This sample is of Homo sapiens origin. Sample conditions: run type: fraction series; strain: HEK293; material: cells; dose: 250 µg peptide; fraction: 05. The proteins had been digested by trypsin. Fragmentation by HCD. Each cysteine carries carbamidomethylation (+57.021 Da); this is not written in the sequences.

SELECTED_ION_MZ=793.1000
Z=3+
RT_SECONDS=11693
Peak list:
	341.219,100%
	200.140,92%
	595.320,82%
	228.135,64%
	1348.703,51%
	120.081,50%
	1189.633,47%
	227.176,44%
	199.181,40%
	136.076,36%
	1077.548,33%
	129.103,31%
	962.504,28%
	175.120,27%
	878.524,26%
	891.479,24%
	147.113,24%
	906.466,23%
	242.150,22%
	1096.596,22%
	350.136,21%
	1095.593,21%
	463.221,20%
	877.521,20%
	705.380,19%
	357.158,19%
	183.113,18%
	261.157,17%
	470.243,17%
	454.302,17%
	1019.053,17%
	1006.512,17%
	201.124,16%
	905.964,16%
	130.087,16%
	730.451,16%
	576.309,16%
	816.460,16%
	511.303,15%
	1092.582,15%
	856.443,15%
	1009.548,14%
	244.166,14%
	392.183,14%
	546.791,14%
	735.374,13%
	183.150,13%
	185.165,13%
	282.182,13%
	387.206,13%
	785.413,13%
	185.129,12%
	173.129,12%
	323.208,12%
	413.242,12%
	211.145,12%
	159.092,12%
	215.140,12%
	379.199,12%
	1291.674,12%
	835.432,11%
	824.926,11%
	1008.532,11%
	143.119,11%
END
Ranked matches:
1. NLLILYDAIGTLADSVGHHLNK | almost certain, 99%
Modified residues: none | Monoisotopic mass: 2376.2801 Da | Mass error: -0.8 ppm | Intensity explained: 57% | Backbone bonds with an ion: 14 of 21 | Residues whose order the peaks leave open: N1-L2, D7-I9, T11-L12, S15-V16, G17-H18, H19-L20
Peak labels: y1-H2O 129.10, y1-NH3 130.09, immonium Y 136.08, y1 147.11, int(AI) 185.13, int(LL-CO) 199.18, a2 200.14, int(TL) 215.14, int(LL) 227.18, b2 228.14, int(AIG) 242.15, y2 261.16, b3-H2O 323.21, b3 341.22, int(YDA) 350.14, int(LYD) 392.18, b4 454.30, int(LYDA) 463.22, y4 511.30, y6 705.38, b6 730.45, y8 891.48, y17++ 905.96, y17++ iso1 906.47, y18++ 962.50, y9 1006.51, y19++ 1019.05, y10 1077.55, y12 1291.67, y13 1348.70